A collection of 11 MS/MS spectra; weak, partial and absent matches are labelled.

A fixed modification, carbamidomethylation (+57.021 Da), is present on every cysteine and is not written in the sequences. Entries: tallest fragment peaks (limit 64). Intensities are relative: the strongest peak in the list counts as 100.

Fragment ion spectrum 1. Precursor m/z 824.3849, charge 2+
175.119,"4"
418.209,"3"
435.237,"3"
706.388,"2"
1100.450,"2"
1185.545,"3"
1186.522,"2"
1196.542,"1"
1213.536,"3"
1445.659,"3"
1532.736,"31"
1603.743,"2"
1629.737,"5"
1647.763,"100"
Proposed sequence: DYGVLNEETGIPYR plus a sodium ion in place of a proton (+21.982 Da), site not determined, 0.40
Annotated peaks:
175.119: y1+
435.237: y3+
706.388: y6+
1532.736: y13+
1100.450: b10+
1213.536: b11+
418.209: y3-NH3+
1185.545: a11+
1647.763: precursor+

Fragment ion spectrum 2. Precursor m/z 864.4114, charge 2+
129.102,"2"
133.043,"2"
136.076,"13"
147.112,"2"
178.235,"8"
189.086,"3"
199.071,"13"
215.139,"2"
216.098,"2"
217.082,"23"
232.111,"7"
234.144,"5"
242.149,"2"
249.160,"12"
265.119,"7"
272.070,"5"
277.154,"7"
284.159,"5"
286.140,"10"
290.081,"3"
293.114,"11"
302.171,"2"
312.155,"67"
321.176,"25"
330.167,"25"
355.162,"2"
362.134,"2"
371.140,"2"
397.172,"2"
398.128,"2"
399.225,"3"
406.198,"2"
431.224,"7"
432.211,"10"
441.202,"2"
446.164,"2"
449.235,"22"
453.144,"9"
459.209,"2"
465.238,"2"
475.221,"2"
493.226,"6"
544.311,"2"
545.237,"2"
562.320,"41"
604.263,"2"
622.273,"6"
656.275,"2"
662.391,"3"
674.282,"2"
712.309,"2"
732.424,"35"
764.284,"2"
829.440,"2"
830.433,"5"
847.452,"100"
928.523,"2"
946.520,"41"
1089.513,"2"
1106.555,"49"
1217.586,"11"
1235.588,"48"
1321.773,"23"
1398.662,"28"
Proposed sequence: DTLYECVN(deam)AVLQSSK, 0.99
Modifications: deamidation on N8
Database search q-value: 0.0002
Annotated peaks:
147.112: y1+
234.144: y2+
321.176: y3+
449.235: y4+
562.320: y5+
732.424: y7+
847.452: y8+
946.520: y9+
1106.555: y10+
1235.588: y11+
1398.662: y12+
217.082: b2+
330.167: b3+
493.226: b4+
622.273: b5+
129.102: y1-H2O+
431.224: y4-H2O+
432.211: y4-NH3+
544.311: y5-H2O+
829.440: y8-H2O+
830.433: y8-NH3+
1089.513: y10-NH3+
1217.586: y11-H2O+
199.071: b2-H2O+
312.155: b3-H2O+
475.221: b4-H2O+
604.263: b5-H2O+
764.284: b6-H2O+
189.086: a2+
302.171: a3+
215.139: internal-TL
216.098: internal-QS
242.149: internal-LQ
249.160: internal-LY-CO
265.119: internal-YE-CO
272.070: internal-EC-H2O
277.154: internal-LY
286.140: internal-VN(deam)A
290.081: internal-EC
293.114: internal-YE
399.225: internal-N(deam)AVL
406.198: internal-LYE
453.144: internal-YEC
133.043: Imm-C(cam)
136.076: Imm-Y

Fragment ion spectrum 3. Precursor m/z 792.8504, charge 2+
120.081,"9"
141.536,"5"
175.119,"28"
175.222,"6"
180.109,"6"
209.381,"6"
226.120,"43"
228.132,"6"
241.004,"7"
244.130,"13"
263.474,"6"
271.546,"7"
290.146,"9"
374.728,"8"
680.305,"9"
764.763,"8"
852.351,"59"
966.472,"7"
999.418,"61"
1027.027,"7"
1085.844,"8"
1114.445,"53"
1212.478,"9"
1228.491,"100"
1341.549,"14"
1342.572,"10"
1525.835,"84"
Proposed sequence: GSVLNDFGN(deam)EFNDR, 0.85; or GSVLNDFGNEFN(deam)DR, 0.10
Modifications: deamidation on N9
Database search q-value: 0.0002
Annotated peaks under the best match:
175.119: y1+
290.146: y2+
680.305: y5+
852.351: y7+
999.418: y8+
1114.445: y9+
1228.491: y10+
244.130: b3+
226.120: b3-H2O+
228.132: internal-LN
120.081: Imm-F

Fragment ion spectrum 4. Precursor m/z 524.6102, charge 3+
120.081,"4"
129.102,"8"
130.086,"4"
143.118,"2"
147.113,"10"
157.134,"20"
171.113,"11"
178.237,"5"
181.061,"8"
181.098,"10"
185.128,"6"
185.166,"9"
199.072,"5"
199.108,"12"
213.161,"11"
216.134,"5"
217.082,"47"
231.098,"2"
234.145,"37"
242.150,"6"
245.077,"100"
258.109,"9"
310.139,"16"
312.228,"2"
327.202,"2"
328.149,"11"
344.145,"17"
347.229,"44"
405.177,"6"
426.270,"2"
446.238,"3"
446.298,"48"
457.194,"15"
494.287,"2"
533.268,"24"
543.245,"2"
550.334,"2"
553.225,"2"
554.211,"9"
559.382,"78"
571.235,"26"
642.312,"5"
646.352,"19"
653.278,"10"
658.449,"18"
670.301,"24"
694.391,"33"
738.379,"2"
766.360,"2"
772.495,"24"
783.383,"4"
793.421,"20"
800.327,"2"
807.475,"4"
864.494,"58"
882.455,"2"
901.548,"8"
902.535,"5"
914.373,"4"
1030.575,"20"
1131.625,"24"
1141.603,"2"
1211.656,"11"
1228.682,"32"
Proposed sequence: DEVPTEENVLVLSK, 0.99
Modifications: none
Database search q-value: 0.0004
Annotated peaks:
147.113: y1+
234.145: y2+
347.229: y3+
446.298: y4+
559.382: y5+
658.449: y6+
772.495: y7+
1030.575: y9+
1131.625: y10+
1228.682: y11+
245.077: b2+
344.145: b3+
800.327: b7+
914.373: b8+
129.102: y1-H2O+
130.086: y1-NH3+
216.134: y2-H2O+
1211.656: y11-NH3+
653.278: b6-H2O+
217.082: a2+
171.113: internal-PT-CO
181.098: internal-PT-H2O
185.166: internal-VL-CO
199.108: internal-PT
213.161: internal-VL
231.098: internal-TE
310.139: internal-PTE-H2O
312.228: internal-VLV
327.202: internal-NVL
328.149: internal-PTE
426.270: internal-NVLV
457.194: internal-PTEE
571.235: internal-PTEEN
670.301: internal-PTEENV

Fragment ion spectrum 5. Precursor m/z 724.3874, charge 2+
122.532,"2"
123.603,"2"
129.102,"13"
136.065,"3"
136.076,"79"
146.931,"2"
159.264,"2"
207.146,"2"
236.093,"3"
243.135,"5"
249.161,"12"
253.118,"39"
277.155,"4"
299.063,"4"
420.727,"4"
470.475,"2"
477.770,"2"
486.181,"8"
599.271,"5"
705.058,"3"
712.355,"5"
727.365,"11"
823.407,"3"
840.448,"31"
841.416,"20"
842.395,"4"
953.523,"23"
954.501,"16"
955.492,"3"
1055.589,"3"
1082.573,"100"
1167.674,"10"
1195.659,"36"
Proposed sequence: KLPSDADLLELYA, 0.90
Modifications: none
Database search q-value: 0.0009
Annotated peaks:
253.118: y2+
727.365: b7+
840.448: b8+
420.727: b8++
953.523: b9+
1082.573: b10+
1195.659: b11+
243.135: internal-LE
249.161: internal-LY-CO
277.155: internal-LY
486.181: internal-PSDAD
599.271: internal-PSDADL
136.076: Imm-Y

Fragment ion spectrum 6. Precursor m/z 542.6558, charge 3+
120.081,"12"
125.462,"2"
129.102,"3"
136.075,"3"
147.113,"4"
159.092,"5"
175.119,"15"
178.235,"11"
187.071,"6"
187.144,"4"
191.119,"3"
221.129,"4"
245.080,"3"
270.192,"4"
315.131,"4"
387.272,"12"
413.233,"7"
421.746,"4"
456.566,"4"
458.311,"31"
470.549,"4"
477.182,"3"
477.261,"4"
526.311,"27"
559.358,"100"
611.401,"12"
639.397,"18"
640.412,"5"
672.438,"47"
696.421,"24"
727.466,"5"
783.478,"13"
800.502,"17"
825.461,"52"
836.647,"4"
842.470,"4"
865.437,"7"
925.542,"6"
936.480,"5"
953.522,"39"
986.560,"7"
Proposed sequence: LRQQLGEQLTALVR at M+1, 0.99
Modifications: none
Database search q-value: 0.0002
Annotated peaks:
175.119: y1+
387.272: y3+
458.311: y4+
559.358: y5+
672.438: y6+
800.502: y7+
986.560: y9+
270.192: b2+
526.311: b4+
639.397: b5+
696.421: b6+
825.461: b7+
413.233: b7++
953.522: b8+
477.261: b8++
783.478: y7-NH3+
191.119: b3-NH3++
936.480: b8-NH3+
611.401: a5+
187.071: internal-GE
315.131: internal-GEQ

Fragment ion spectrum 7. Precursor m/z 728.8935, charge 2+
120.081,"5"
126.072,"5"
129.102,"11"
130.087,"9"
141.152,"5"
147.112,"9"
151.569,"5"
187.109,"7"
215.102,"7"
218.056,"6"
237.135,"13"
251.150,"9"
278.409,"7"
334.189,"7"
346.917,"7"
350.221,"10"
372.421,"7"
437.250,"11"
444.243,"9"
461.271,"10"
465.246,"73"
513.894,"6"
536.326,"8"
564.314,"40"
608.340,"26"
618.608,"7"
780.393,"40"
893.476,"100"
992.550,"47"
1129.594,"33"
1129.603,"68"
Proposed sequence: DVIHVLGN(deam)FSNLK, 0.98
Modifications: deamidation on N8
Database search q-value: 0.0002
Annotated peaks:
147.112: y1+
461.271: y4+
608.340: y5+
780.393: y7+
893.476: y8+
992.550: y9+
1129.603: y10+
215.102: b2+
465.246: b4+
564.314: b5+
129.102: y1-H2O+
130.087: y1-NH3+
444.243: y4-NH3+
187.109: a2+
437.250: a4+
237.135: internal-HV
251.150: internal-IH
350.221: internal-VIH
120.081: Imm-F

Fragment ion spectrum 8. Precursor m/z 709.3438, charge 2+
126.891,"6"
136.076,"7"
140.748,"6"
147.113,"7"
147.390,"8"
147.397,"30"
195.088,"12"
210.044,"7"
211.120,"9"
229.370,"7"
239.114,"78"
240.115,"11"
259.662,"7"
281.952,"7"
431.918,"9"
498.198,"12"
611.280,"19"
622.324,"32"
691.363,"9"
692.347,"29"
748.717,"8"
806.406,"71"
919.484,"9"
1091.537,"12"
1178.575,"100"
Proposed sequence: THSGDIPSPSQYK at M+1, 0.99
Modifications: none
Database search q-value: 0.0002
Annotated peaks:
147.113: y1+
622.324: y5+
806.406: y7+
919.484: y8+
1091.537: y10+
1178.575: y11+
239.114: b2+
498.198: b5+
611.280: b6+
211.120: a2+
136.076: Imm-Y
240.115: b2+ M+1

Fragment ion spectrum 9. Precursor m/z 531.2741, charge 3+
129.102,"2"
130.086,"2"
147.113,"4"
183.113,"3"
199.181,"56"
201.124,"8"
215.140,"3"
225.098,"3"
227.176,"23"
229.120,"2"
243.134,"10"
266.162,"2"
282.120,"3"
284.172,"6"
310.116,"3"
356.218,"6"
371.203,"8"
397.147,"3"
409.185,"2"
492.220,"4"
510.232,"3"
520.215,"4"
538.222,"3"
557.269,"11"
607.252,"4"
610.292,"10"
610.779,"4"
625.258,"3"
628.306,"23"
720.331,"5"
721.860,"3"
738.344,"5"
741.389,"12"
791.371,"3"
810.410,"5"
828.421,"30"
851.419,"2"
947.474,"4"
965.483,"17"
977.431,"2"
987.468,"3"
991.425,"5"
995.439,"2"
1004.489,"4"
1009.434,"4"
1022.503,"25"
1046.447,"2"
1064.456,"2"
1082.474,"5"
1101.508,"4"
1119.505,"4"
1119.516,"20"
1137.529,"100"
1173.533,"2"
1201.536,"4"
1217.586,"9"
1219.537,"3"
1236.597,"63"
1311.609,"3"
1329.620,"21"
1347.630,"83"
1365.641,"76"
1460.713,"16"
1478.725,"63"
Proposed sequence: ILEVN(deam)GHSIAGESHK, 0.99
Modifications: deamidation on N5
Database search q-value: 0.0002
Annotated peaks:
147.113: y1+
284.172: y2+
371.203: y3+
557.269: y5+
628.306: y6+
741.389: y7+
828.421: y8+
965.483: y9+
1022.503: y10+
1137.529: y11+
1236.597: y12+
1365.641: y13+
1478.725: y14+
227.176: b2+
356.218: b3+
851.419: b8+
129.102: y1-H2O+
130.086: y1-NH3+
266.162: y2-H2O+
610.292: y6-H2O+
810.410: y8-H2O+
1004.489: y10-H2O+
1119.516: y11-H2O+
1347.630: y13-H2O+
1460.713: y14-H2O+
199.181: a2+
183.113: internal-SI-H2O
201.124: internal-SI
215.140: internal-LE-CO
225.098: internal-HS
229.120: internal-EV
243.134: internal-LE
282.120: internal-GHS
310.116: internal-N(deam)GH
397.147: internal-N(deam)GHS
409.185: internal-VN(deam)GH

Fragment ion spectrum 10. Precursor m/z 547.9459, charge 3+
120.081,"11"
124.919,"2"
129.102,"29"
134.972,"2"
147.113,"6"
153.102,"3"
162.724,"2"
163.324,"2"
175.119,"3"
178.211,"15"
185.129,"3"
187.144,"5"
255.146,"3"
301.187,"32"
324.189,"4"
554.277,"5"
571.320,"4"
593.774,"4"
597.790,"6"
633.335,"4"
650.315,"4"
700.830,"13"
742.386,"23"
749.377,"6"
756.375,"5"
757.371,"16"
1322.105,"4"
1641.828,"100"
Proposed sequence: KLDVN(deam)NAHVDSFPGK, 0.70; or KLDVNN(deam)AHVDSFPGK, 0.25
Annotated peaks under the best match:
147.113: y1+
301.187: y3+
650.315: y6+
749.377: y7+
593.774: y11++
700.830: y13++
757.371: y14++
571.320: b5+
756.375: b7+
554.277: b10++
597.790: b11++
129.102: y1-H2O+
1641.828: precursor+
120.081: Imm-F

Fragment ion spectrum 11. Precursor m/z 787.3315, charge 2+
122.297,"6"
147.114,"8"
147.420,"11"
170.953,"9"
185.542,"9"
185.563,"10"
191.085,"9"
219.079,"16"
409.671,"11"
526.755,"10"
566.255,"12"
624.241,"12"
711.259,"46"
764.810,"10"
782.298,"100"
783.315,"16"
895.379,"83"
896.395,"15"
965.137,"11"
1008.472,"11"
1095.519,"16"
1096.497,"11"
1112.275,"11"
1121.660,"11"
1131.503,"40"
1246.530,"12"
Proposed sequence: MSGDSSIIASCSDDK at M+1, 0.99
Modifications: only the fixed ones
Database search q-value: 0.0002
Annotated peaks:
147.114: y1+
624.241: y5+
711.259: y6+
782.298: y7+
895.379: y8+
1008.472: y9+
1095.519: y10+
219.079: b2+
191.085: a2+

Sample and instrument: Species listed for the study: Spodoptera frugiperda and Trichoplusia ni. The peptides result from digestion with trypsin. Fragments with a clear isotope pattern were recalculated as singly charged ions.